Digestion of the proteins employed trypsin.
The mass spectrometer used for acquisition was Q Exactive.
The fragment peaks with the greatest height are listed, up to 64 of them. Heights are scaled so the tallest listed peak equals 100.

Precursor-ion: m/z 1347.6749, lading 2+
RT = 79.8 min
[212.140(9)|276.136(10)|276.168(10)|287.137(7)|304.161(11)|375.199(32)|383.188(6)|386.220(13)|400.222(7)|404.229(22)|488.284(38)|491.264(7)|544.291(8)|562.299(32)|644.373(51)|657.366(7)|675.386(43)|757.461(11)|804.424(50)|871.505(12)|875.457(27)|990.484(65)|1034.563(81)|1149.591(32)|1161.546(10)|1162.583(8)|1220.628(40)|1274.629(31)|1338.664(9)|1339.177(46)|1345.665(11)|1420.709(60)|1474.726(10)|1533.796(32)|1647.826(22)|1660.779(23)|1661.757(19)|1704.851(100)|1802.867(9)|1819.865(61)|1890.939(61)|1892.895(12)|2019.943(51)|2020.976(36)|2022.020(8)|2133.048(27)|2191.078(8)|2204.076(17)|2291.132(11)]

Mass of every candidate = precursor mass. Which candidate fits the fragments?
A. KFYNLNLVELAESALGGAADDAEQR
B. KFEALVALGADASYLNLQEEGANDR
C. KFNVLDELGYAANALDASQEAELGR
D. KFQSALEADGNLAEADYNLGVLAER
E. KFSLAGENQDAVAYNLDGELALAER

Chosen: D (KFQSALEADGNLAEADYNLGVLAER). Matched fragment ions of the b and y series: 1 for A, 2 for B, 2 for C, 32 for D and 6 for E.

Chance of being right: 99%
Interpreted peaks: 276.136 int. FQ | 276.168 b2+ | 287.137 y2-NH3+ | 304.161 y2+ | 375.199 y3+ | 386.220 b3-H2O+ | 400.222 int. QSAL | 404.229 b3+ | 488.284 y4+ | 491.264 b4+ | 544.291 b5-H2O+ | 562.299 b5+ | 644.373 y6+ | 657.366 b6-H2O+ | 675.386 b6+ | 757.461 y7+ | 804.424 b7+ | 871.505 y8+ | 875.457 b8+ | 990.484 b9+ | 1034.563 y9+ | 1149.591 y10+ | 1161.546 b11+ | 1220.628 y11+ | 1274.629 b12+ | 1338.664 precursor-H2O++ | 1339.177 precursor-NH3++ | 1345.665 b13+ | 1420.709 y13+ | 1474.726 b14+ | 1533.796 y14+ | 1647.826 y15+ | 1660.779 b16+ | 1704.851 y16+ | 1802.867 y17-NH3+ | 1819.865 y17+ | 1890.939 y18+ | 2019.943 y19+ | 2133.048 y20+ | 2204.076 y21+ | 2291.132 y22+